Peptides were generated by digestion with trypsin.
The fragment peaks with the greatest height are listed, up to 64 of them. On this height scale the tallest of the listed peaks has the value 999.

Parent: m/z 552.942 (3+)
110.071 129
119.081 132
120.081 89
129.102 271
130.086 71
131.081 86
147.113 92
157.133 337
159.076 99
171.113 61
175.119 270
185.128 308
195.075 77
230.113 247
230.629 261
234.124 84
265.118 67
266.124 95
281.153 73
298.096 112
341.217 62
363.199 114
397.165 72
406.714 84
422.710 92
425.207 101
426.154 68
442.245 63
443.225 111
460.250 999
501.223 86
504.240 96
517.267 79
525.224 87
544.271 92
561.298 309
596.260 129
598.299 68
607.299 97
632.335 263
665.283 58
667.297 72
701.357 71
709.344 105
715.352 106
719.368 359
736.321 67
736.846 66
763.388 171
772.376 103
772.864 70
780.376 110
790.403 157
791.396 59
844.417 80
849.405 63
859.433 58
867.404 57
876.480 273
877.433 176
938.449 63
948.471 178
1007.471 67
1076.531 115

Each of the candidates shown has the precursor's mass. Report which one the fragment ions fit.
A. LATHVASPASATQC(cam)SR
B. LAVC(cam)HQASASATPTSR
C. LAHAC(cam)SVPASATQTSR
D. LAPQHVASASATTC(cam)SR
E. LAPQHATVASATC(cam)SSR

LAVC(cam)HQASASATPTSR, candidate B.

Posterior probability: 0.99
Peak assignments:
110.071  immonium H
131.081  internal AS-CO
157.133  a2
159.076  internal AS
171.113  internal AV
175.119  y1
185.128  b2
230.113  internal ASA
230.629  y4²⁺
266.124  internal HQ
281.153  y5²⁺
298.096  internal C(cam)H
363.199  y3
397.165  internal VC(cam)H
425.207  b8-H2O²⁺
426.154  internal C(cam)HQ
442.245  y4-H2O
443.225  y4-NH3
460.250  y4
504.240  b10-H2O²⁺
525.224  internal VC(cam)HQ
544.271  y5-NH3
561.298  y5
598.299  y12-H2O²⁺
607.299  y12²⁺
632.335  y6
701.357  y7-H2O
709.344  b6
719.368  y7
736.846  y14²⁺
772.376  y15²⁺
780.376  b7
790.403  y8
849.405  b8-H2O
859.433  y9-H2O
867.404  b8
877.433  y9
938.449  b9
948.471  y10
1007.471  b10-H2O
1076.531  y11